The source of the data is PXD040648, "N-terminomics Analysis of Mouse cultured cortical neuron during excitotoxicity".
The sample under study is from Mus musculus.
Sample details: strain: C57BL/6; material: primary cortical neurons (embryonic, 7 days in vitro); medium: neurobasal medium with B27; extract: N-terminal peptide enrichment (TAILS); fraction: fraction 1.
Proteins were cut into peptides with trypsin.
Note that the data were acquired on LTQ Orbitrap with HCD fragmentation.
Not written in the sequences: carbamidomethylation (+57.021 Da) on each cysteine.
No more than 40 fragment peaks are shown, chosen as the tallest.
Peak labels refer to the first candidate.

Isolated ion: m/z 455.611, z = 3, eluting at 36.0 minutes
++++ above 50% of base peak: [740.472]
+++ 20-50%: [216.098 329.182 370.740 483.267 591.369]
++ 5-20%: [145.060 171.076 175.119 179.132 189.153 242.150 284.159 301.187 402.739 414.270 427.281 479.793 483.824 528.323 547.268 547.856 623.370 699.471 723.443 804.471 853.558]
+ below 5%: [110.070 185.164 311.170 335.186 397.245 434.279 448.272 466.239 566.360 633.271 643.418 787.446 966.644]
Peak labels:
  175.119 y1 +R
  547.268 y4 +PQM(ox)
  804.471 y6 +PK(me2+4)
  402.739 y6²⁺
  623.370 y11²⁺
  335.186 b4
  448.272 b5 +L
  483.267 y4-CH4SO
  643.418 y5-CH4SO
  740.472 y6-CH4SO
  787.446 y6-NH3
  370.740 y6-CH4SO²⁺
  853.558 y7-CH4SO
  966.644 y8-CH4SO
  591.369 y11-CH4SO²⁺
  179.132 a2
  434.279 precursor-CH4SO³⁺
Candidate peptides:
1. (me2+4)-SSGALLPK(me2+4)PQM(ox)R (40%)
Measured neutral mass: 1363.811 Da